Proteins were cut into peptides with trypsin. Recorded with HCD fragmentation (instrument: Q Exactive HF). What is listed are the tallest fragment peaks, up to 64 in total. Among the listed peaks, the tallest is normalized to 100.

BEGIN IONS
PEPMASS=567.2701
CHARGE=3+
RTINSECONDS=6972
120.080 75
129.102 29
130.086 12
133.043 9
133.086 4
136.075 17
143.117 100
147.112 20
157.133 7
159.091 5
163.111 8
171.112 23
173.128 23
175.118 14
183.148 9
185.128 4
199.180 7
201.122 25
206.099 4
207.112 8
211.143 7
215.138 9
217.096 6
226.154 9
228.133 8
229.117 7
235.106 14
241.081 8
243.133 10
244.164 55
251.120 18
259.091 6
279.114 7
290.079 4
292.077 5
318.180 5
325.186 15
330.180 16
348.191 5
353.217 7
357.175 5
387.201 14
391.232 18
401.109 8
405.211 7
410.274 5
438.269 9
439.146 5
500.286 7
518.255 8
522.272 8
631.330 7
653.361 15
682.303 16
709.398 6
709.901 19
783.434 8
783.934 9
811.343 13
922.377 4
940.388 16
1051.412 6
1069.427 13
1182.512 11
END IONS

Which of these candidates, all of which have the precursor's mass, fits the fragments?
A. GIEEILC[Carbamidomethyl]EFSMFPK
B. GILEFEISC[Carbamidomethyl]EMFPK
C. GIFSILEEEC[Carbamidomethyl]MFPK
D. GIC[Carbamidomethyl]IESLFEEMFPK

C, i.e. GIFSILEEEC[Carbamidomethyl]MFPK. Matched b and y ions: 5 for A, 6 for B, 12 for C and 5 for D.

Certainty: firm
Explained peaks: 120.08 = imm F; 129.10 = y1-18; 130.09 = y1-17; 133.04 = imm C(cam); 143.12 = a2; 147.11 = y1; 171.11 = b2; 173.13 = int SI-28; 201.12 = int SI; 207.11 = int FS-28; 215.14 = int LE-28; 217.10 = int FS-18; 226.15 = y2-18; 235.11 = int FS; 241.08 = int EE-18; 243.13 = int LE; 244.16 = y2; 251.12 = int MF-28; 259.09 = int EE; 279.11 = int MF; 290.08 = int EC[Carbamidomethyl]; 292.08 = int C[Carbamidomethyl]M; 318.18 = b3; 330.18 = int IFS-18; 348.19 = int IFS; 387.20 = b4-18; 391.23 = y3; 405.21 = b4; 439.15 = int C[Carbamidomethyl]MF; 500.29 = b5-18; 522.27 = y4; 682.30 = y5; 811.34 = y6; 922.38 = y7-18; 940.39 = y7; 1051.41 = y8-18; 1069.43 = y8; 1182.51 = y9